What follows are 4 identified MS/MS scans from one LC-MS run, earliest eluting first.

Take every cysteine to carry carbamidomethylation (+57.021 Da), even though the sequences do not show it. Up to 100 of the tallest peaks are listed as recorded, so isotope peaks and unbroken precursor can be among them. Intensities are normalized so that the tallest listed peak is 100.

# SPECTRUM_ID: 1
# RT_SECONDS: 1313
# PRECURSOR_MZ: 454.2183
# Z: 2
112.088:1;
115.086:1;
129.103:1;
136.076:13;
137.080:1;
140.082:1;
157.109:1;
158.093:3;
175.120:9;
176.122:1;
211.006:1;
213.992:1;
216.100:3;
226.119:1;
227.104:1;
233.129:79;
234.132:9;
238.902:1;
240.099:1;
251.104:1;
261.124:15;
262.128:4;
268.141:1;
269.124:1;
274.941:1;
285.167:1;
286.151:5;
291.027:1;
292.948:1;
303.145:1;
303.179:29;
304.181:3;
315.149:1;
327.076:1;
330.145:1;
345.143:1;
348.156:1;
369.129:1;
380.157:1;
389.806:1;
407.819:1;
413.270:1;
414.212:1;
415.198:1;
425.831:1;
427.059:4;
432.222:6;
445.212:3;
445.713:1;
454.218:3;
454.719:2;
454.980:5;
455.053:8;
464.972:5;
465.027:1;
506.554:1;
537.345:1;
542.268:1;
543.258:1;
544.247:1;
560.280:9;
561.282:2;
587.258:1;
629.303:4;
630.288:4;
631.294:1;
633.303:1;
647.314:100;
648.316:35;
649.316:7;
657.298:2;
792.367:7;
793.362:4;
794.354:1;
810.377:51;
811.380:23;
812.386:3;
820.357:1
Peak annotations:
y1: 175.120
y2: 303.179
y3: 432.222
y4: 560.280
y5: 647.314
y6: 810.377
b2: 261.124
b3: 348.156
y1-H2O: 157.109
y1-NH3: 158.093
y2-H2O: 285.167
y2-NH3: 286.151
y3-H2O: 414.212
y3-NH3: 415.198
y4-H2O: 542.268
y4-NH3: 543.258
y5-H2O: 629.303
y5-NH3: 630.288
y6-H2O: 792.367
b3-H2O: 330.145
a2: 233.129
prec-H2O^2+: 445.212
prec^2+: 454.218
internal SQ: 216.100
internal YS: 251.104
internal SQE: 345.143
imm. R-NH3: 112.088
imm. Y: 136.076
imm. Y 13C: 137.080
y1 13C: 176.122
a2 13C: 234.132
b2 13C: 262.128
y2 13C: 304.181
prec-H2O^2+ 13C: 445.713
prec^2+ 13C: 454.719
y4 13C: 561.282
y5-NH3 13C: 631.294
y5 13C: 648.316
y5 13C2: 649.316
y6 13C: 811.380
y6 13C2: 812.386
Candidate sequences:
- PYSQEQR (99%)
PTMs: none
Protein: Engulfment and cell motility protein 3 (ELMO3, Q96BJ8)

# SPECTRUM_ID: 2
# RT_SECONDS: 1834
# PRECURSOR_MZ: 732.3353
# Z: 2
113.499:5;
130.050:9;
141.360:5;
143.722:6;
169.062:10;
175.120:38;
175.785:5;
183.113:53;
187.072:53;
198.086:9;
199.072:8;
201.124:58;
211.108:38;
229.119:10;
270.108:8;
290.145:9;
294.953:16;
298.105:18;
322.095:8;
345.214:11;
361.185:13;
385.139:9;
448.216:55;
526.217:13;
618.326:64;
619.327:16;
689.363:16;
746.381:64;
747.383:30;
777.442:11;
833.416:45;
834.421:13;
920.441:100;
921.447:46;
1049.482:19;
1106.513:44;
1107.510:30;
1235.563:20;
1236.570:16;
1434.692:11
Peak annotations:
y1: 175.120
y2: 290.145
y3: 361.185
y4: 448.216
y6: 618.326
y7: 689.363
y8: 746.381
y9: 833.416
y10: 920.441
y11: 1049.482
y12: 1106.513
y13: 1235.563
b2: 229.119
b2-H2O: 211.108
b5-H2O: 526.217
a2: 201.124
internal EG-H2O: 169.062
internal EG: 187.072
y6 13C: 619.327
y8 13C: 747.383
y9 13C: 834.421
y10 13C: 921.447
y12 13C: 1107.510
y13 13C: 1236.570
Candidate sequences:
- EVEGESSGAGLSADR (99%)
PTMs: none
Protein: Engulfment and cell motility protein 3 (ELMO3, Q96BJ8)

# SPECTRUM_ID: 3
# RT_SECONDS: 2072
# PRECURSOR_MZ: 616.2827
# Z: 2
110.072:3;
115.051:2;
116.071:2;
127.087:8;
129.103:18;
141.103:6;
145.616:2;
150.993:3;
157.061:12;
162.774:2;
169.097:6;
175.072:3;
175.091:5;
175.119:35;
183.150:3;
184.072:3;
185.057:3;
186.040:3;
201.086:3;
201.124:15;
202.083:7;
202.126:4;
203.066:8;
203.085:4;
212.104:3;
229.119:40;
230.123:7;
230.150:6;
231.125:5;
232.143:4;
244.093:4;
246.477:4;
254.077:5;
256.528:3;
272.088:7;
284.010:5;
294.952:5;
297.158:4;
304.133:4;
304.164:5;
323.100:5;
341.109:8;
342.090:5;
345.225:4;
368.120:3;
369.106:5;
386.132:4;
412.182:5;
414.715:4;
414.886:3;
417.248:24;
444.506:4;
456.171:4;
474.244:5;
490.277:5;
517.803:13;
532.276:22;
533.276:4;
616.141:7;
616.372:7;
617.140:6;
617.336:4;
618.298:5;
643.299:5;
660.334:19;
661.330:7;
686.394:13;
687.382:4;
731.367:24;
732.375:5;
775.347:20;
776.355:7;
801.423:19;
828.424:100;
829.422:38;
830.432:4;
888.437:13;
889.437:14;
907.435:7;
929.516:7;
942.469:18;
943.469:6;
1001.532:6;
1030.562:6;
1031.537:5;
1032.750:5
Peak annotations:
y1: 175.119
y2: 304.164
y3: 417.248
y4: 532.276
y5: 660.334
y6: 731.367
y7: 828.424
y7^2+: 414.715
y8: 942.469
b2: 203.066
y5-NH3: 643.299
b2-H2O: 185.057
b2-NH3: 186.040
b3-H2O: 272.088
b4-H2O: 386.132
a2: 175.072
internal PA-CO: 141.103
internal PA: 169.097
internal SN-H2O: 184.072
internal DL-CO: 201.124
internal SN: 202.083
internal NP: 212.104
internal DL: 229.119
internal QD: 244.093
internal PAQ: 297.158
internal PAQD: 412.182
internal DL-CO 13C: 202.126
internal DL 13C: 230.123
y4 13C: 533.276
y6 13C: 732.375
y7 13C: 829.422
y7 13C2: 830.432
y8 13C: 943.469
Candidate sequences:
- SN(deam)SNPAQDLER (99%)
PTMs: deamidation on N2
Protein: Engulfment and cell motility protein 3 (ELMO3, Q96BJ8)

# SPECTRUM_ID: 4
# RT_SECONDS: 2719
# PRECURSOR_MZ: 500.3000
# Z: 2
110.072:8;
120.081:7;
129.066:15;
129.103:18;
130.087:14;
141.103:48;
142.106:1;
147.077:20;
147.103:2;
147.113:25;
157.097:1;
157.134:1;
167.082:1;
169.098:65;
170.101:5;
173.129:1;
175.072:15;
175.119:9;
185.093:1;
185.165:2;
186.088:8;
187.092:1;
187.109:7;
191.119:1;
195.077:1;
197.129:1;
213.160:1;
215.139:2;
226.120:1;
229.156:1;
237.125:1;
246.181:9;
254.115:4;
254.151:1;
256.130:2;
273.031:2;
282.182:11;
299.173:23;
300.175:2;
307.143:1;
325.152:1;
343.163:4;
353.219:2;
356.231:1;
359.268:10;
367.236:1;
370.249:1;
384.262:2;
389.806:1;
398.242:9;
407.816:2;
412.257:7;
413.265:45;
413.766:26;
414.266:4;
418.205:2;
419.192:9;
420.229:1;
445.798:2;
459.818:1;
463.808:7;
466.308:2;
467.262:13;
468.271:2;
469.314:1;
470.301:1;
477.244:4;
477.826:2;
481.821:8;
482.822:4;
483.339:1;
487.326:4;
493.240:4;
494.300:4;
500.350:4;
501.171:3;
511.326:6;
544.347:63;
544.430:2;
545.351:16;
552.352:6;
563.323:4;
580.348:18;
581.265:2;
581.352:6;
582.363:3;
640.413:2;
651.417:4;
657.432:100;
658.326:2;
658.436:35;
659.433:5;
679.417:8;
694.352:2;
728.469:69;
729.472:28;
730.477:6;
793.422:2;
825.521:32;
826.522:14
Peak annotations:
y1: 147.113
y2: 246.181
y3: 359.268
y4: 487.326
y5: 544.347
y6: 657.432
y7: 728.469
y8: 825.521
y8^2+: 413.265
b2: 175.072
b4: 343.163
y1-H2O: 129.103
y1-NH3: 130.087
y2-NH3: 229.156
y4-H2O: 469.314
y4-NH3: 470.301
b3-H2O: 254.115
b4-H2O: 325.152
a2: 147.077
internal PA-CO: 141.103
internal SP-CO: 157.097
internal SP-H2O: 167.082
internal PA: 169.098
internal SP: 185.093
internal LV-CO: 185.165
internal GQ: 186.088
internal LV: 213.160
internal SPA: 256.130
internal PAL: 282.182
internal LGQ: 299.173
internal GQLV: 398.242
internal LGQL: 412.257
internal PALGQ: 467.262
internal PALGQL: 580.348
internal PA-CO 13C: 142.106
internal PA 13C: 170.101
internal GQ 13C: 187.092
internal LGQ 13C: 300.175
y8^2+ 13C: 413.766
y8^2+ 13C2: 414.266
y5 13C: 545.351
internal PALGQL 13C: 581.352
y6 13C: 658.436
y6 13C2: 659.433
y7 13C: 729.472
y7 13C2: 730.477
y8 13C: 826.522
Candidate sequences:
- SSPALGQLVK (90%)
PTMs: none
Protein: Engulfment and cell motility protein 3 (ELMO3, Q96BJ8)

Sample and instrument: Biological source: Homo sapiens. How were the ions fragmented? By HCD.